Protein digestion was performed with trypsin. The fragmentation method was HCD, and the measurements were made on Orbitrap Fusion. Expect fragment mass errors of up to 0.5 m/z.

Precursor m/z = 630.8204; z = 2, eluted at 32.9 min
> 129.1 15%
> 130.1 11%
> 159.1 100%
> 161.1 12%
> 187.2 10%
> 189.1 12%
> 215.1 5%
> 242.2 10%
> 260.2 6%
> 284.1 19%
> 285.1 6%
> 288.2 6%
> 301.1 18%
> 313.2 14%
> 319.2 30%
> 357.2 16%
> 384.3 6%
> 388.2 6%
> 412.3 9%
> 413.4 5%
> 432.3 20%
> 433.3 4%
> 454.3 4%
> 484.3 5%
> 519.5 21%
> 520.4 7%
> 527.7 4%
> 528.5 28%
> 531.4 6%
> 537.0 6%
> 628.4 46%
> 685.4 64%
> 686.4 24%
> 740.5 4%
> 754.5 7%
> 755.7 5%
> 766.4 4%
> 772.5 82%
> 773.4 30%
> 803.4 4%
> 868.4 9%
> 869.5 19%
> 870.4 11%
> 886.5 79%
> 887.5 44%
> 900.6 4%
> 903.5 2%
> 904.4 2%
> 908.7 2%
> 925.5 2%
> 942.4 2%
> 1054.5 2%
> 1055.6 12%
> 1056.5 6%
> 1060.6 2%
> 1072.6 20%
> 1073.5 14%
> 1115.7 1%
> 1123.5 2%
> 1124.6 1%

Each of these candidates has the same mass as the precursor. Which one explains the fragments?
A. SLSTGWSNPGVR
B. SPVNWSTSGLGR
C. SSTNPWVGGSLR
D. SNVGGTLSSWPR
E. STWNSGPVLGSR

E. Matched b and y fragment ions: 2 for A, 3 for B, 5 for C, 3 for D and 11 for E.

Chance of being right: 99%
Peak assignments: 159.1 W immonium | 161.1 a2 | 189.1 b2 | 301.1 y3-H2O | 319.2 y3 | 357.2 b3-H2O | 432.3 y4 | 433.3 y4 isotope | 531.4 y5 | 537.0 y10^2+ | 628.4 y6 | 685.4 y7 | 686.4 y7 isotope | 754.5 y8-H2O | 772.5 y8 | 773.4 y8 isotope | 868.4 y9-H2O | 869.5 y9-NH3 | 870.4 y9-NH3 isotope | 886.5 y9 | 887.5 y9 isotope | 925.5 b9-NH3 | 942.4 b9 | 1054.5 y10-H2O | 1055.6 y10-NH3 | 1056.5 y10-NH3 isotope | 1072.6 y10 | 1073.5 y10 isotope